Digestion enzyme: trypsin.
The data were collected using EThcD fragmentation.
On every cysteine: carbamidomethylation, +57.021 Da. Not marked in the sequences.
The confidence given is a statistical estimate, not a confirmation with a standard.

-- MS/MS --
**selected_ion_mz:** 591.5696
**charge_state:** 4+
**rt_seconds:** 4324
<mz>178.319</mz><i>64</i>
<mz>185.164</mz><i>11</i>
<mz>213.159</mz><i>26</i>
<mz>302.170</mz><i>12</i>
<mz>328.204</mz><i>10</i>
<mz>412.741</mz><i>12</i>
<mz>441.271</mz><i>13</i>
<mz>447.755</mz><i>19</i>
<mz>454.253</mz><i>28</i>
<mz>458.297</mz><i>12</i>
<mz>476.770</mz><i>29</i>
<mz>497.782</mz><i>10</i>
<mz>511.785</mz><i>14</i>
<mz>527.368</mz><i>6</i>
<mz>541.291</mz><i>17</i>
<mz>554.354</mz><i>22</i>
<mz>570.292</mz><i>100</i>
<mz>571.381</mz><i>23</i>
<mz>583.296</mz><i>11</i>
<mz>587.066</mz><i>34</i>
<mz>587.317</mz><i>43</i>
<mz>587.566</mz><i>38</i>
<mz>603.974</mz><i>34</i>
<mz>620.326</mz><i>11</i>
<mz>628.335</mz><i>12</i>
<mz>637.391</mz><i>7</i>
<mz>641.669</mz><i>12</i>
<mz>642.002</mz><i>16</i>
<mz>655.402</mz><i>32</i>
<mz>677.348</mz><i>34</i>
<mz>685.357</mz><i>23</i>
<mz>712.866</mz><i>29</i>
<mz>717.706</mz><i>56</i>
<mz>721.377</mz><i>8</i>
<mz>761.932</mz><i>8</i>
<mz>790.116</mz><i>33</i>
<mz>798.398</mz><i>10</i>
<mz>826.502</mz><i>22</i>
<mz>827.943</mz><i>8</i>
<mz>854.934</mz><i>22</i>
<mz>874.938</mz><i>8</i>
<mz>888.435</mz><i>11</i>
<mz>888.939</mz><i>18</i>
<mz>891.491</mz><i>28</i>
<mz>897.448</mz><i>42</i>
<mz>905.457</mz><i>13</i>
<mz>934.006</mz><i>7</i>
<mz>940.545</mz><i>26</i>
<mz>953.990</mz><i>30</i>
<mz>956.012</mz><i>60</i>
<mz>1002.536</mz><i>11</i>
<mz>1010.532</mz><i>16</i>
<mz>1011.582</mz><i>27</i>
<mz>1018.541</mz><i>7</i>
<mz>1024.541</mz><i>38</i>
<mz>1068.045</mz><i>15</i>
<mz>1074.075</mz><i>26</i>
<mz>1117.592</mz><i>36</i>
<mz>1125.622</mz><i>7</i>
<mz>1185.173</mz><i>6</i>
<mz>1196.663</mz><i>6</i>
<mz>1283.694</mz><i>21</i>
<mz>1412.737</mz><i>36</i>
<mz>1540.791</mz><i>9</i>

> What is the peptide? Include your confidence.
IVDLLTPGNANASEQLKEHVSK (prob. 99%)

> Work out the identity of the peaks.
628.335 = y11++, 685.357 = y12++, 854.934 = y16++, 570.292 = y16+++, 905.457 = y17++, 603.974 = y17+++, 641.669 = y18+++, 1018.541 = y19++, 717.706 = y20+++, 454.253 = z4, 583.296 = z5, 412.741 = z7++, 476.770 = z8++, 541.291 = z9++, 620.326 = z11++, 677.348 = z12++, 712.866 = z13++, 798.398 = z15++, 897.448 = z17++, 953.990 = z18++, 1010.532 = z19++, 1068.045 = z20++, 213.159 = b2, 441.271 = b4, 554.354 = b5, 655.402 = b6, 458.297 = c4, 571.381 = c5, 826.502 = c8, 940.545 = c9, 1011.582 = c10, 1125.622 = c11, 1196.663 = c12, 1283.694 = c13, 1412.737 = c14, 1540.791 = c15, 891.491 = c17++, 956.012 = c18++, 1024.541 = c19++, 1074.075 = c20++, 1117.592 = c21++, 637.391 = b6-H2O, 185.164 = a2, 587.066 = p-H2O++++, 587.317 = p-NH3++++, 587.566 = p-NH3++++ isotope, 642.002 = y18+++ isotope

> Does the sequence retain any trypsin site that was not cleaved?
Cleavage was missed after K17, for a total of 1.

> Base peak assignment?
m/z 570.292 is identified as y16+++, representing the last 16 residues (PGNANASEQLKEHVSK), charge 3+.

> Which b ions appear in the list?
b2, b4, b5 and b6.